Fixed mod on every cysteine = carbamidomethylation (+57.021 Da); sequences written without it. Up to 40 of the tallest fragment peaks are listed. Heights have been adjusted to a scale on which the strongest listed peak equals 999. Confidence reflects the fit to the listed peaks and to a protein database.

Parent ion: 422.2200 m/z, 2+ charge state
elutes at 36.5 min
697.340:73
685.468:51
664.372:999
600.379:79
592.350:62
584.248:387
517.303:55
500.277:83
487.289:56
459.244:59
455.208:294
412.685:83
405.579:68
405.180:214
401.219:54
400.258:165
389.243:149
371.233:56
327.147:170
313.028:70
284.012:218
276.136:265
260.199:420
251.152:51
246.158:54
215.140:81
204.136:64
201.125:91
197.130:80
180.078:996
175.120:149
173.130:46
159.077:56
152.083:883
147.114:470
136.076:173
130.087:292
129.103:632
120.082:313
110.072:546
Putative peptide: [+42.0106]-HFQELK
Assignment confidence: 90%
Mods: acetylation on the N-terminus
Formula: C39H58N10O11
Theoretical neutral mass: 842.4287 Da
Mass error: -3.8 ppm
Explained intensity: 80%
Cleavages seen: 5 of 5
Observed mass: 842.425 Da
Order not shown by the fragments: none
Explained peaks:
| m/z | ion |
|---|---|
| 110.072 | immonium H |
| 120.082 | immonium F |
| 129.103 | y1-H2O |
| 130.087 | y1-NH3 |
| 147.114 | y1 |
| 152.083 | a1 |
| 180.078 | b1 |
| 260.199 | y2 |
| 276.136 | internal-FQ |
| 327.147 | b2 |
| 371.233 | y3-H2O |
| 389.243 | y3 |
| 405.180 | internal-FQE |
| 455.208 | b3 |
| 500.277 | y4-NH3 |
| 517.303 | y4 |
| 584.248 | b4 |
| 664.372 | y5 |
| 697.340 | b5 |

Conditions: Origin (species): Homo sapiens. Proteins were proteolysed with trypsin. Fragmentation was done with HCD.